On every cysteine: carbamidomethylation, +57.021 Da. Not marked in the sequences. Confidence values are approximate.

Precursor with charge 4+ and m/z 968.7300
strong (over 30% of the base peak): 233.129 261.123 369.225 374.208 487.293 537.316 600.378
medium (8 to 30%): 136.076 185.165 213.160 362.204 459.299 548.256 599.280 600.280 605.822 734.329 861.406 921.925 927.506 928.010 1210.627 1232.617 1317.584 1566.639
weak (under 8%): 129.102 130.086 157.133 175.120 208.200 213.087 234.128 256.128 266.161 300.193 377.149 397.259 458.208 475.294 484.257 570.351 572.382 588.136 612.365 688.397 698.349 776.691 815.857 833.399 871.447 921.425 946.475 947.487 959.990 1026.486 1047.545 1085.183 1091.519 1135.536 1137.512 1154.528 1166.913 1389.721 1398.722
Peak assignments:
362.20 → y4+
475.29 → y5+
871.45 → y8+
1210.63 → y11+
605.82 → y11++
921.43 → y17++
1135.54 → y21++
261.12 → b2+
374.21 → b3+
487.29 → b4+
600.38 → b5+
129.10 → y1-H2O+
130.09 → y1-NH3+
484.26 → y9-NH3++
233.13 → a2+
459.30 → a4+
572.38 → a5+
213.09 → internal DP
256.13 → internal GPT
136.08 → immonium Y
921.93 → y17++ isotope
Peptide: PYLLISTQIRMEVGPTMVGDEQSDPELMQHLGASK as its M+1 isotope
Est. probability: 0.55
Next best: PYLLISTQ(+0.98)IRMEVGPTMVGDEQSDPELMQHLGASK (confidence 0.30); other (confidence 0.15)
Protein match: GTP cyclohydrolase 1 feedback regulatory protein (GCHFR, P30047)
Residues: 2-36
Species: Homo sapiens
Measured neutral mass: 3870.891 Da (M+1 peak)

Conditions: Sample species: Homo sapiens. The proteins had been digested by trypsin. Fragmentation used: HCD.